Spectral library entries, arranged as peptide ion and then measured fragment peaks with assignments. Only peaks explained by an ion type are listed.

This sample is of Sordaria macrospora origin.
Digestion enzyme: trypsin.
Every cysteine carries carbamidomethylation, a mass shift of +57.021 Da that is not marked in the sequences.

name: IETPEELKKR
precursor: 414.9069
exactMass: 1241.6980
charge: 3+
ions:
  102.056: 73  # imm E
  171.113: 49  # internal TP-28
  175.119: 197  # y_1
  199.107: 92  # internal TP
  203.102: 67  # internal ET-28
  213.088: 67  # internal ET-18
  215.139: 390  # a_2
  227.102: 97  # internal PE
  231.098: 40  # internal ET
  243.134: 201  # b_2
  272.697: 38  # y_4^2+
  303.214: 93  # y_2
  310.139: 24  # internal ETP-18
  328.151: 20  # internal ETP
  356.144: 91  # internal PEE
  392.738: 65  # y_6-18^2+
  401.741: 57  # y_6^2+
  431.309: 130  # y_3
  450.269: 999  # y_7^2+
  457.192: 24  # internal ETPE
  469.230: 20  # internal PEEL
  491.788: 84  # y_8-18^2+
  500.793: 436  # y_8^2+
  544.392: 155  # y_4
  556.309: 221  # y_9-18^2+
  565.312: 80  # y_9^2+
  673.437: 288  # y_5
  802.479: 316  # y_6
  899.532: 330  # y_7
Match confidence: 99%

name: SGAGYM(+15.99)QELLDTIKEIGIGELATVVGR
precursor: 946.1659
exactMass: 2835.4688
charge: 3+
ions:
  216.098: 58  # b_3
  221.092: 17  # internal GY
  232.140: 56  # y_2
  243.135: 16  # internal EL
  255.109: 29  # b_4-18
  273.119: 84  # b_4
  276.099: 28  # internal M(+15.99)Q
  300.153: 22  # internal EIG
  312.156: 19  # internal LDT-18
  330.165: 19  # internal LDT
  331.209: 58  # y_3
  371.230: 40  # internal IKE
  405.144: 18  # internal M(+15.99)QE
  408.186: 119  # a_5
  418.173: 30  # b_5-18
  430.275: 38  # y_4
  436.180: 41  # b_5
  519.219: 60  # b_6-64
  531.325: 80  # y_5
  565.202: 21  # b_6-18
  583.220: 26  # b_6
  602.365: 153  # y_6
  715.445: 164  # y_7
  840.325: 22  # b_8
  844.483: 146  # y_8
  901.510: 770  # y_9
  1014.591: 192  # y_10
  1066.485: 37  # b_10
  1071.612: 999  # y_11
  1184.701: 267  # y_12
  1313.742: 206  # y_13
  1655.953: 26  # y_16
Match confidence: 99%